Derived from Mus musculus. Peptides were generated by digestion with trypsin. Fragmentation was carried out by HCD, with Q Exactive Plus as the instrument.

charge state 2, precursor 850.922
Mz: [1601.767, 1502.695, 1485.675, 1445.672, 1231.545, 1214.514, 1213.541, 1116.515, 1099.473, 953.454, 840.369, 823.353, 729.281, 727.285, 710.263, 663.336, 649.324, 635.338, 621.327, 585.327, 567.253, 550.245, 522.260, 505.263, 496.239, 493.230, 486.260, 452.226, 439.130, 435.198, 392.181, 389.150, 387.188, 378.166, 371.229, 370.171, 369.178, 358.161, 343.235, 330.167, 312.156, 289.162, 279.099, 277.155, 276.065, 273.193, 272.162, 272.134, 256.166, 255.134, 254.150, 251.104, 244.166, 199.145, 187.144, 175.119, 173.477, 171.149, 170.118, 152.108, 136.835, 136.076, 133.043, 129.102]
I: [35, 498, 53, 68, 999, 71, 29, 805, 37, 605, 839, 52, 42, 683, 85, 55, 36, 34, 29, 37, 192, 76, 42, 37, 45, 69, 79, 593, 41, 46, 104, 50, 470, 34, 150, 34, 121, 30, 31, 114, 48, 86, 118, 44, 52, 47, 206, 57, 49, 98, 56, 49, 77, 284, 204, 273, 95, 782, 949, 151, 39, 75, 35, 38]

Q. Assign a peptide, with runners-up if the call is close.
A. VVGK(+86.04)DYLLC(+57.02)DYNR, 0.90

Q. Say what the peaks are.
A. 133.043 (immonium C(cam)); 136.076 (immonium Y); 171.149 (a2); 175.119 (y1); 199.145 (b2); 244.166 (internal GK(+86.04)-28); 251.104 (internal DY-28); 256.166 (b3); 272.134 (y2-17); 272.162 (internal GK(+86.04)); 276.065 (internal C(+57.02)D); 277.155 (internal YL); 279.099 (internal DY); 289.162 (y2); 330.167 (internal K(+86.04)D); 371.229 (internal VGK(+86.04)); 387.188 (internal GK(+86.04)D); 389.150 (internal LC(+57.02)D); 392.181 (internal DYL); 435.198 (y3-17); 439.130 (internal C(+57.02)DY); 452.226 (y3); 486.260 (internal VGK(+86.04)D); 493.230 (internal K(+86.04)DY); 505.263 (internal DYLL); 550.245 (y8-17^2); 567.253 (y4); 585.327 (b5); 710.263 (y5-17); 727.285 (y5); 840.369 (y6); 953.454 (y7); 1116.515 (y8); 1213.541 (y9-18); 1214.514 (y9-17); 1231.545 (y9); 1445.672 (y10); 1485.675 (y11-17); 1502.695 (y11); 1601.767 (y12)

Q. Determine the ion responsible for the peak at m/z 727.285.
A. The annotation at m/z 727.285 is y5, which stands for the last 5 residues (CDYNR), charge 1+.